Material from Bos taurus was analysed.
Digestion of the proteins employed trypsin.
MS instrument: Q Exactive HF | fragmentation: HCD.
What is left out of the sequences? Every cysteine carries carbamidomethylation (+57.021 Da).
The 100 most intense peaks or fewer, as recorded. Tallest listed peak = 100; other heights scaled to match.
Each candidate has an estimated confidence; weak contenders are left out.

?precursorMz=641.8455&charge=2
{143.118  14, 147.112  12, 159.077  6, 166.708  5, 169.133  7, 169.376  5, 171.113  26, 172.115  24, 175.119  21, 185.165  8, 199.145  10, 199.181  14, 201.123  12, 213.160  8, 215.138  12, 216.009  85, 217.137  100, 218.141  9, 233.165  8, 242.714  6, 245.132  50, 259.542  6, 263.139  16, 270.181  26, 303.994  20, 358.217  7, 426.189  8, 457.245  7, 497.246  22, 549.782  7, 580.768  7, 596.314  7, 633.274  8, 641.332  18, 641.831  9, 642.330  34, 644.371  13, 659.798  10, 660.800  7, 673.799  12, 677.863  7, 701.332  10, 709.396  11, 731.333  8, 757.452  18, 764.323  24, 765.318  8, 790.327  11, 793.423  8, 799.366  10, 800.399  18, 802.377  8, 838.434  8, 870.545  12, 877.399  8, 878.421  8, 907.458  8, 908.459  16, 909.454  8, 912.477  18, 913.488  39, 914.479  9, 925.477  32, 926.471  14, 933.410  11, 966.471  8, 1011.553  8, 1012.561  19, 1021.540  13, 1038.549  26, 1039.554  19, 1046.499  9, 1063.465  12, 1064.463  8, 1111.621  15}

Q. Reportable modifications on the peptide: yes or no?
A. No modifications to list.

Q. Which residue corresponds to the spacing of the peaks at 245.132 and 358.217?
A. The gap equals 113.085 and corresponds to leucine or isoleucine (L/I), which has a residue mass of 113.084.

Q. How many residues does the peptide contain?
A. Number of residues: 11.

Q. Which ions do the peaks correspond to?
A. a2 (217.137) | a2 isotope (218.141) | b2 (245.132) | b3 (358.217) | y4 (497.246) | y5 (596.314) | y6 (709.396) | y7 (838.434) | y8-H2O (907.458) | y8-NH3 (908.459) | y8-NH3 isotope (909.454) | y8 (925.477) | y9-NH3 (1021.540) | y9 (1038.549) | y9 isotope (1039.554)

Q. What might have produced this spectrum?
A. MIISELVHNNL
How sure: secure, 99%

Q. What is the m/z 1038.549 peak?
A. At m/z 1038.549 the ion is y9, which denotes the last 9 residues (ISELVHNNL), charge 1+.

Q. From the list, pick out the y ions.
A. y4, y5, y6, y7, y8 and y9.